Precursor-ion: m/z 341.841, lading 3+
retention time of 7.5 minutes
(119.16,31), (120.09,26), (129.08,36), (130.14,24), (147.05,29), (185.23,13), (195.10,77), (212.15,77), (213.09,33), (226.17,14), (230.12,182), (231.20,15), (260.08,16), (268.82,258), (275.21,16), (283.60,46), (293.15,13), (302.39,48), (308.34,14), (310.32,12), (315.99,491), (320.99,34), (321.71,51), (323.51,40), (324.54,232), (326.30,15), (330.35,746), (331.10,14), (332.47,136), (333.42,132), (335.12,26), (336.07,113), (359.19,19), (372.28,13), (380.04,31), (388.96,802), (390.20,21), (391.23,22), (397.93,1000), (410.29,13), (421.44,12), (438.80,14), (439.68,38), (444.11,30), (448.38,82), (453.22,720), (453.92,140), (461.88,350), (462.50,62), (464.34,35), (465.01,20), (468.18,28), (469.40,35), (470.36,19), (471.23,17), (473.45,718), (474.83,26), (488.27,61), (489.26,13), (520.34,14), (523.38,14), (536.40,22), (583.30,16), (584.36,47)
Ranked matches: {"TQEEFNKK": "99%"}
Mods: none | Chemical formula: C44H70N12O16 | Calculated mass: 1022.5033 Da | Backbone bonds with an ion: 4 of 7 | Species: Bacteroides thetaiotaomicron | Precursor neutral mass: 1022.501 Da | Stretches of unproven order: F5-K7
Fragment matches: y1 147.05 | b2-H2O 212.15 | b2 230.12 | y4++ 268.82 | y5-H2O++ or y5-NH3++ 324.54 | parent-H2O+++ 336.07 | y6-H2O++ or y3 388.96 | y6++ 397.93 | y7++ 461.88 | b4 488.27 | b4 M+1 489.26 | y4 536.40

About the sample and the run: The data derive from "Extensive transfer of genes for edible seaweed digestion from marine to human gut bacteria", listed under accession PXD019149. Sample source (organism): Bacteroides thetaiotaomicron. Bacteroides thetaiotaomicron strain 3731 was grown on seaweed-derived carrageenan or galactose as the sole carbon source, in triplicate. Soluble, secreted and membrane proteomes were enriched and analysed by LC-MS/MS to find proteins used in seaweed polysaccharide degradation. Enzyme used for proteolysis: trypsin. Instrument and fragmentation method: LTQ Orbitrap Classic, CID. Fragment masses are of low resolution, good to about 0.5 m/z.